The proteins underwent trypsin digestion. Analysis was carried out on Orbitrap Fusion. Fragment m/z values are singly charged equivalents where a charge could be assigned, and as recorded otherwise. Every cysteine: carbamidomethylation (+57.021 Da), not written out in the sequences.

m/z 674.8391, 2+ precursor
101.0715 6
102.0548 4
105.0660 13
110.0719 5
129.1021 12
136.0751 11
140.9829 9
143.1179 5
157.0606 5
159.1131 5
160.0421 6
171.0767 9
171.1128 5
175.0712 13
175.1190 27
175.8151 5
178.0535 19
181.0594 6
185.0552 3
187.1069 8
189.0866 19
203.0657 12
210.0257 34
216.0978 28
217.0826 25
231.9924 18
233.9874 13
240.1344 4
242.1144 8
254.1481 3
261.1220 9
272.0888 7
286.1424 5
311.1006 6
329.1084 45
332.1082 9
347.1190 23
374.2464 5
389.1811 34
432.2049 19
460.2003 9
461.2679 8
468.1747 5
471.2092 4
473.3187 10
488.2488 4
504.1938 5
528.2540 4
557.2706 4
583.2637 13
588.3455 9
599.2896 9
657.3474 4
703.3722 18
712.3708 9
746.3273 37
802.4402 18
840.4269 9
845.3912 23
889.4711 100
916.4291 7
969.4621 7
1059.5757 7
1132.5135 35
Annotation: 175.0712 a2, 175.1190 y1, 185.0552 b2-H2O, 203.0657 b2, 272.0888 b3-H2O, 329.1084 b4-H2O, 347.1190 b4, 374.2464 y3, 432.2049 a5, 460.2003 b5, 473.3187 y4, 588.3455 y5, 703.3722 y6, 802.4402 y7, 889.4711 y8, 1059.5757 y10
Peptide call: DSSGISVDDVAKR (confidence 99%)
Modifications: none
Molecular formula: C54H93N17O23
Error: +0.5 ppm
Share of listed intensity explained: 38%
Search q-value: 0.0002
Measured neutral mass: 1347.664 Da
Stretches of unproven order: D1-S2, A11-K12